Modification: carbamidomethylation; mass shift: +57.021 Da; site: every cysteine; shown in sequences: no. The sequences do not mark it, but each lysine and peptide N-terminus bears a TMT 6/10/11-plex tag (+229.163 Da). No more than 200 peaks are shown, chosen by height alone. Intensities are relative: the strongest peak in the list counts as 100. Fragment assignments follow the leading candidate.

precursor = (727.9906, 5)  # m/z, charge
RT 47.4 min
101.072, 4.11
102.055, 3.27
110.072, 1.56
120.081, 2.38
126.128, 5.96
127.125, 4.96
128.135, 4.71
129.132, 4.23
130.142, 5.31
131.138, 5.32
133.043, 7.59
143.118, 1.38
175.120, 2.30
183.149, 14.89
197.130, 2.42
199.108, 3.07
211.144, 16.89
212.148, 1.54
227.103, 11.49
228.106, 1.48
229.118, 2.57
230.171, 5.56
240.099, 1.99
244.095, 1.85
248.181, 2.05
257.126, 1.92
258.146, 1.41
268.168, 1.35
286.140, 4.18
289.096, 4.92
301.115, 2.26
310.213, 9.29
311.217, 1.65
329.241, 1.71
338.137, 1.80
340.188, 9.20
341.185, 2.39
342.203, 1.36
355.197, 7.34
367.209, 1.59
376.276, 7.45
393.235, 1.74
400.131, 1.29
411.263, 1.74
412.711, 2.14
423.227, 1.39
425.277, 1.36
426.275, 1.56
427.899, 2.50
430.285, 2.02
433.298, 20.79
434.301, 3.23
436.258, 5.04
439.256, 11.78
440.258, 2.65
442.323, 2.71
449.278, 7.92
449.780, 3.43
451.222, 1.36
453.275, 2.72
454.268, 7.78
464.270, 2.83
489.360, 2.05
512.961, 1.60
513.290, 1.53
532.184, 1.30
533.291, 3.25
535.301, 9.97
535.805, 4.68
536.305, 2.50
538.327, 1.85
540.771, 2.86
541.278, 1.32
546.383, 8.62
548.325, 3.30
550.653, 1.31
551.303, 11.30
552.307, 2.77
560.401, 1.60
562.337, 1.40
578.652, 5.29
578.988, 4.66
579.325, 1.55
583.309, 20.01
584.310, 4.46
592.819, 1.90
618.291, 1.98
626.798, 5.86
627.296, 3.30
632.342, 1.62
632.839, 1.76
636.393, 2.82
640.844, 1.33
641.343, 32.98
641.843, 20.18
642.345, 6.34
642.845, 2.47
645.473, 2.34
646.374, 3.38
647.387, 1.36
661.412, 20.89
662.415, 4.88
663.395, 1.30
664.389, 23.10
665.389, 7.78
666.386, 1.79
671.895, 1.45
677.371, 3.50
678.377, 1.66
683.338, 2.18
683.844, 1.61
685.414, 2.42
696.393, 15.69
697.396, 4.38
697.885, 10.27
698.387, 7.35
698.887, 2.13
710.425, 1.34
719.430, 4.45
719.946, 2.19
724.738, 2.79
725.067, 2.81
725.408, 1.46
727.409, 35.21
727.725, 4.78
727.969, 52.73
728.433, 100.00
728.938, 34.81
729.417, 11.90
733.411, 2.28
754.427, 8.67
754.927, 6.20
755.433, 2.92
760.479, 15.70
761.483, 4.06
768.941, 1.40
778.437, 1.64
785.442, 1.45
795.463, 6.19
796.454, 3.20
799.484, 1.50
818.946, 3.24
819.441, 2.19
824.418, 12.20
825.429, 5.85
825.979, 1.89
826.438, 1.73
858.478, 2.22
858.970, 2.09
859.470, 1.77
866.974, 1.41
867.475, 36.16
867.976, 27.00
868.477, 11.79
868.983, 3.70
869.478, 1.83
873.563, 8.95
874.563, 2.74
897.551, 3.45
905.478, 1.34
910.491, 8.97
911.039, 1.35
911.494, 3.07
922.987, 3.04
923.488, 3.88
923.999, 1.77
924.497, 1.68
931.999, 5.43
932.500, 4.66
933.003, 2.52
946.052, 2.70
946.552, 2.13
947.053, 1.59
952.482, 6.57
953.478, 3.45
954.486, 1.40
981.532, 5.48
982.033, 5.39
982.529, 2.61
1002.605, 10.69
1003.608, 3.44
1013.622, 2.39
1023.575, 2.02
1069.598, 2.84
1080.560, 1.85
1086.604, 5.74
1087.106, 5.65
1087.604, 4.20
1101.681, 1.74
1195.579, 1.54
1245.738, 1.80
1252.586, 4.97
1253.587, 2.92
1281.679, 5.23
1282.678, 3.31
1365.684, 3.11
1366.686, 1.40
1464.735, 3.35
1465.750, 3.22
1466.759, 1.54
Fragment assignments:
* 175.120 = y1 +R
* 760.479 = y4 +DLK
* 897.551 = y5 +H
* 449.278 = y5^2
* 1069.598 = y7 +GD
* 535.301 = y7^2
* 592.819 = y8^2 +D
* 1281.679 = y9 +P
* 641.343 = y9^2
* 427.899 = y9^3
* 697.885 = y10^2 +L
* 754.427 = y11^2 +I
* 818.946 = y12^2 +E
* 867.475 = y13^2 +P
* 578.652 = y13^3
* 931.999 = y14^2 +E
* 981.532 = y15^2 +V
* 1086.604 = y17^2 +PI
* 724.738 = y17^3
* 795.463 = y19^3 +IV
* 393.235 = b1 +Y
* 464.270 = b2 +A
* 551.303 = b3 +S
* 664.389 = b4 +I
* 824.418 = b5 +C
* 952.482 = b6 +Q
* 1195.579 = b8 +QN[Deamidated]
* 1252.586 = b9 +G
* 1365.684 = b10 +I
* 1464.735 = b11 +V
* 632.342 = y9-H2O^2
* 632.839 = y9-NH3^2
* 858.478 = y13-H2O^2
* 922.987 = y14-H2O^2
* 923.488 = y14-NH3^2
* 533.291 = b3-H2O
* 646.374 = b4-H2O
* 636.393 = a4
* 183.149 = internal PI-CO
* 197.130 = internal VP
* 199.108 = internal EP-CO
* 211.144 = internal PI
* 227.103 = internal EP
* 229.118 = internal VE
* 244.095 = internal QN[Deamidated]
* 257.126 = internal QQ
* 286.140 = internal N[Deamidated]GI
* 289.096 = internal CQ
* 301.115 = internal QN[Deamidated]G
* 310.213 = internal IVP
* 340.188 = internal PEI
* 342.203 = internal IVE
* 439.256 = internal PIVE
* 453.275 = internal PEIL
* 532.184 = internal CQQN[Deamidated]
* 101.072 = imm. Q
* 102.055 = imm. E
* 110.072 = imm. H
* 133.043 = imm. C(cam)
* 230.171 = cleaved tag
* 126.128 = reporter
* 127.125 = reporter
* 128.135 = reporter
* 129.132 = reporter
* 130.142 = reporter
* 131.138 = reporter
* 212.148 = internal PI 13C
* 228.106 = internal EP 13C
* 311.217 = internal IVP 13C
* 440.258 = internal PIVE 13C
* 449.780 = y5^2 13C
* 535.805 = y7^2 13C
* 536.305 = y7^2 13C2
* 552.307 = b3 13C
* 578.988 = y13^3 13C
* 579.325 = y13^3 13C2
* 641.843 = y9^2 13C
* 642.345 = y9^2 13C2
* 642.845 = y9^2 13C3
* 665.389 = b4 13C
* 666.386 = b4 13C2
* 698.387 = y10^2 13C
* 698.887 = y10^2 13C2
* 725.067 = y17^3 13C
* 725.408 = y17^3 13C2
* 754.927 = y11^2 13C
* 755.433 = y11^2 13C2
* 761.483 = y4 13C
* 819.441 = y12^2 13C
* 825.429 = b5 13C
* 826.438 = b5 13C2
* 867.976 = y13^2 13C
* 868.477 = y13^2 13C2
* 868.983 = y13^2 13C3
* 932.500 = y14^2 13C
* 933.003 = y14^2 13C2
* 953.478 = b6 13C
* 954.486 = b6 13C2
* 982.033 = y15^2 13C
* 982.529 = y15^2 13C2
* 1087.106 = y17^2 13C
* 1087.604 = y17^2 13C2
* 1253.587 = b9 13C
* 1282.678 = y9 13C
* 1366.686 = b10 13C
* 1465.750 = b11 13C
* 1466.759 = b11 13C2
ID: YASICQQN[Deamidated]GIVPIVEPEILPDGDHDLKR
Estimated probability: 0.95
Also possible: none close
Modifications: deamidation on N8 | Formula: C155[13C]8H261N39[15N]2O50S | Calculated monoisotopic mass: 3634.9071 Da | Bonds covered: 22 of 27 | Observed mass: 3634.917 Da | Order not shown by the fragments: Q7-N8, P12-I13, G22-D23, D25-K27

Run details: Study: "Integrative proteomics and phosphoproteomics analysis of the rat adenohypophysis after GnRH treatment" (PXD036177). The specimen is from Rattus norvegicus. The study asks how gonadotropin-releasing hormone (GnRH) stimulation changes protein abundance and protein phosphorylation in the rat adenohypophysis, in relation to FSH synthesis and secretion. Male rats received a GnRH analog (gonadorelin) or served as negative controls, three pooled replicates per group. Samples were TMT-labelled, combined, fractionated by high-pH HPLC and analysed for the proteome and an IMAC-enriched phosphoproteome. The sample: material: adenohypophysis; multiplexed conditions: negative control and GnRH (gonadorelin) treated. Protein cleavage by trypsin. Spectra from Q Exactive HF, fragmentation method HCD.